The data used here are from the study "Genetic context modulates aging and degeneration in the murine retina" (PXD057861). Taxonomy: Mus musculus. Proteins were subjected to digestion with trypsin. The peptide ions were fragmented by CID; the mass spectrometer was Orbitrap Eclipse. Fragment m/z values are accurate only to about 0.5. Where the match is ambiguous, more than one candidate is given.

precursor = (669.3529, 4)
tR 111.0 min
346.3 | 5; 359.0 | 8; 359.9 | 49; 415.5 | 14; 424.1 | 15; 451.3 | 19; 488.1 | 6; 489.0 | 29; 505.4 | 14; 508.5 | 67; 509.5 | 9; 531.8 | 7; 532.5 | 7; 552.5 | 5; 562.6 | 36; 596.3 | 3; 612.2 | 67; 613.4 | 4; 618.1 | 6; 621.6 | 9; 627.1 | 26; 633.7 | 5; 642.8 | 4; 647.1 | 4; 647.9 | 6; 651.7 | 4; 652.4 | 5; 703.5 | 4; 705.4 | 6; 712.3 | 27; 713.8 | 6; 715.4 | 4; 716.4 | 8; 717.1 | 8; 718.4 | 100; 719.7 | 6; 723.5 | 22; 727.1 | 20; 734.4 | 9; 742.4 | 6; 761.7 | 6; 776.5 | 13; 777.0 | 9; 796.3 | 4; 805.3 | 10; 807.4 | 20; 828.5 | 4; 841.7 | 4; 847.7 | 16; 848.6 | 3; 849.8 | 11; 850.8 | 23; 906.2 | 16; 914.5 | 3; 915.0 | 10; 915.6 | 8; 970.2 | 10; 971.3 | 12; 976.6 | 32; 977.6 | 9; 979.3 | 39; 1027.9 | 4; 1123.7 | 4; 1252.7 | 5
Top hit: [TMTpro]-DNLSLEFESLC[Carbamidomethyl]SEQPIGK[TMTpro]
How sure: very high
Could also be: none in contention
Molecular formula: C104[13C]14H190N24[15N]4O39S
Monoisotopic mass: 2673.3817 Da
Precursor mass error: +0.3 ppm
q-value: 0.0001
Protein match: Rhodopsin kinase GRK1 (Grk1, Q9WVL4)
Residues: 52-69
Protein's organism: Mus musculus
Matched peaks: 359.9 y4++, 451.3 y1+, 508.5 y2+, 509.5 y2+ isotope, 531.8 y7++, 562.6 b7++, 612.2 y8++, 621.6 y3+, 627.1 b8++, 712.3 y10++, 716.4 b4-H2O+, 718.4 y4+, 727.1 b10++, 734.4 b4+, 776.5 y11++, 807.4 b11++, 828.5 y5-H2O+, 847.7 b5+, 848.6 b5+ isotope, 849.8 y12++, 850.8 b12++, 906.2 b13-H2O++ or y13-NH3++, 914.5 y13++, 970.2 b14-H2O++, 971.3 y14++, 976.6 b6+, 977.6 b6+ isotope, 979.3 b14++, 1123.7 b7+, 1252.7 b8+